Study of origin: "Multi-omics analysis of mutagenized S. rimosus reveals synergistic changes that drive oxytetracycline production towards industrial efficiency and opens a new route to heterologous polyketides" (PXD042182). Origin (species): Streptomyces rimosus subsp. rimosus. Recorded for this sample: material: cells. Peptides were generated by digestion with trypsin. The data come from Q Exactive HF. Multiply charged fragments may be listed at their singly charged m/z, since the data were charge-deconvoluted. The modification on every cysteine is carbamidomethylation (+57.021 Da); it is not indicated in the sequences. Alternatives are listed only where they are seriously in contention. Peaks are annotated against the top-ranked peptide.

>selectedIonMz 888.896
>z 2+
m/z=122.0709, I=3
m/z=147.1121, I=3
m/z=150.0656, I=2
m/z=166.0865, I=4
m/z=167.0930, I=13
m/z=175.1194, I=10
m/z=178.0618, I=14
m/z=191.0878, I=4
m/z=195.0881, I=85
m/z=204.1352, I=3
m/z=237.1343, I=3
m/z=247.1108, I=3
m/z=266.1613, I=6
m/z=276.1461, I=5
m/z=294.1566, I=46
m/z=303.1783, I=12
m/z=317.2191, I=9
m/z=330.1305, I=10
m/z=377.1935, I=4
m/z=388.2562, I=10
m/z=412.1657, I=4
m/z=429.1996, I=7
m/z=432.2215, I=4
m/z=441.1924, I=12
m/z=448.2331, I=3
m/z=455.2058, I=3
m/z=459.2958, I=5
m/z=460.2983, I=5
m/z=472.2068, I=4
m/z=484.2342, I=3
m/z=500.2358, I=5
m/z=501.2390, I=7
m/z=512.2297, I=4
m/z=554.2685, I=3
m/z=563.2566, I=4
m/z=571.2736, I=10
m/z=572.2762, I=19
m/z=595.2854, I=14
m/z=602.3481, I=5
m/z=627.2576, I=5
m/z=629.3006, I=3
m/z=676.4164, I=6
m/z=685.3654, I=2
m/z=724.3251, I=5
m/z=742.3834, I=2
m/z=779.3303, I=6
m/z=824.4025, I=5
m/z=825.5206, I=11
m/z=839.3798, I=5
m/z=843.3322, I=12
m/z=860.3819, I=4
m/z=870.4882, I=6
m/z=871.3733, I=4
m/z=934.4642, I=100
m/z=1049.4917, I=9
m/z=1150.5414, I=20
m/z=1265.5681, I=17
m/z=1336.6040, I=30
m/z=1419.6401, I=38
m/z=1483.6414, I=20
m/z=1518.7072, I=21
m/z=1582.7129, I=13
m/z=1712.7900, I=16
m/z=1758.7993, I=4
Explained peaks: 167.0930 a2 | 175.1194 y1 | 195.0881 b2 | 237.1343 internal-HV | 247.1108 internal-VM[Oxidation] | 266.1613 a3 | 276.1461 b3-H2O | 294.1566 b3 | 303.1783 y2 | 377.1935 b4-CH4SO | 432.2215 y3 | 441.1924 b4 | 448.2331 b5-CH4SO | 455.2058 internal-HVM[Oxidation]A | 484.2342 a5 | 512.2297 b5 | 563.2566 b6-CH4SO | 595.2854 y4 | 627.2576 b6 | 724.3251 y5 | 779.3303 b8-CH4SO | 843.3322 b8 | 860.3819 y14(2+) | 934.4642 y7 | 1049.4917 y8 | 1150.5414 y9 | 1265.5681 y10 | 1336.6040 y11 | 1419.6401 y12-CH4SO | 1483.6414 y12 | 1518.7072 y13-CH4SO | 1582.7129 y13
Candidate: GHVM[Oxidation]ADTDPLEYEQR
How sure: 99%
Mods: oxidation on M4
Monoisotopic mass: 1775.7785 Da
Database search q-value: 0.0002
Taxon: Streptomyces rimosus
Measured neutral mass: 1775.777 Da
Residues the ladder does not order: P9-L10